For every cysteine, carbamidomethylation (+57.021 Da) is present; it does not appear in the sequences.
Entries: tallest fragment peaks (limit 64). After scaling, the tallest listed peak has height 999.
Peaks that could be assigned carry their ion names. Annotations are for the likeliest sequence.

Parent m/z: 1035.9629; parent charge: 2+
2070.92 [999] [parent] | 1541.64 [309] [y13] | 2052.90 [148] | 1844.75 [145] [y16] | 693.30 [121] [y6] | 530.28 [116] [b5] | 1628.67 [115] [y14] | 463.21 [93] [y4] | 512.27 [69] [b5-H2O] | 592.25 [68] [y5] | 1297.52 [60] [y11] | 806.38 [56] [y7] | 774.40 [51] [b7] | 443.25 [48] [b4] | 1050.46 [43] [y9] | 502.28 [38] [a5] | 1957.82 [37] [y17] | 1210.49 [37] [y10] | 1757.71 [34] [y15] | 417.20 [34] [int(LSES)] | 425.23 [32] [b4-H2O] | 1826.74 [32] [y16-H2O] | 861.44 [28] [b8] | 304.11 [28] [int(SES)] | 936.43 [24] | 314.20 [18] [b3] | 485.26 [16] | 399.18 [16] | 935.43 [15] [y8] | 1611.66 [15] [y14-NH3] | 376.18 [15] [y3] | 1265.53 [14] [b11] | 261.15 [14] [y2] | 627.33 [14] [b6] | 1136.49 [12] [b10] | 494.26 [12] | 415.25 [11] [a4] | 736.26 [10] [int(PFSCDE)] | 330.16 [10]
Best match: LLSESPFSCDELTESDNK
Posterior probability: 99%
Matched intensity: 92%
Bond coverage: 16 of 17
Protein match: A-kinase anchor protein 4 (Akap4, Q60662)
Organism: Mus musculus
Precursor neutral mass: 2069.911 Da
Order taken from the database: N17-K18

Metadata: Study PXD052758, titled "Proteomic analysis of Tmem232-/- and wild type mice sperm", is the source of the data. The sample under study is from Mus musculus. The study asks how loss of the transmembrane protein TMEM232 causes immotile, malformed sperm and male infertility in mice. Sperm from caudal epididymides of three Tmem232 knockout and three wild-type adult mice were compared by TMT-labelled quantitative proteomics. Recorded for this sample: material: sperm from caudal epididymis; time: 8 weeks old; multiplexed genotypes: Tmem232 knockout and wild type. Digested with trypsin. Spectra from timsTOF Pro. Fragment peaks have been charge-reduced to 1+ wherever their charge could be determined.